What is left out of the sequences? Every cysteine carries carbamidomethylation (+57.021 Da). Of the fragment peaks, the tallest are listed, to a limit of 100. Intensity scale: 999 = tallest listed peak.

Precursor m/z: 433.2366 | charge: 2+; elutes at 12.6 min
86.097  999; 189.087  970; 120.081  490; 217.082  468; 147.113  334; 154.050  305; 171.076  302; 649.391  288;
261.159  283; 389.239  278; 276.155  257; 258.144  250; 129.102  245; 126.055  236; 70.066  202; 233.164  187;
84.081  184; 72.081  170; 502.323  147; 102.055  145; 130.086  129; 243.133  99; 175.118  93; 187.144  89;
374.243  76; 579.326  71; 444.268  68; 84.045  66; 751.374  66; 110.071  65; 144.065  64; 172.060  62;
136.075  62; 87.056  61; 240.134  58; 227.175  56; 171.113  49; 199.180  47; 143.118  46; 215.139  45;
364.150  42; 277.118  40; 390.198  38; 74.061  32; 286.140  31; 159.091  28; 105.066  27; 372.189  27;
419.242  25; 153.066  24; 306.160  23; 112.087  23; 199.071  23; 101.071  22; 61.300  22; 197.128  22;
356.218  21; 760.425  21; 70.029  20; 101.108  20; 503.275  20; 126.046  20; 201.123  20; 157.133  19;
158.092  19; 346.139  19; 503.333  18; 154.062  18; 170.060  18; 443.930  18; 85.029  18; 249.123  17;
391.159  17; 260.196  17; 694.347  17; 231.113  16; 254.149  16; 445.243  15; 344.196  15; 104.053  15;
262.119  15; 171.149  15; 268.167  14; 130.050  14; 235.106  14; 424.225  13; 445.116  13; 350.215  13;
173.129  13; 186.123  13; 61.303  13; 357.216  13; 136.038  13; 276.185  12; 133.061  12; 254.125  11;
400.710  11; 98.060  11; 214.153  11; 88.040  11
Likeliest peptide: ESFELIK, 75% / anything else, 25%
Neutral mass: 864.459 Da
Assigned peaks: [(147.113, "y_1"), (260.196, "y_2"), (502.323, "y_4"), (649.391, "y_5"), (217.082, "b_2"), (364.150, "b_3"), (129.102, "y_1-H2O"), (130.086, "y_1-NH3"), (199.071, "b_2-H2O"), (346.139, "b_3-H2O"), (102.055, "a_1"), (189.087, "a_2"), (199.180, "int. LI-CO"), (215.139, "int. EL-CO"), (227.175, "int. LI"), (235.106, "int. SF"), (243.133, "int. EL"), (249.123, "int. FE-CO"), (277.118, "int. FE"), (356.218, "int. ELI"), (84.045, "imm(E-H2O)"), (84.081, "imm(K-NH3)"), (86.097, "imm(L/I)"), (101.108, "imm(K)"), (120.081, "imm(F)")]

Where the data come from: Taxon: Homo sapiens. Digestion protease: trypsin. Recorded with HCD fragmentation (instrument: Q Exactive HF).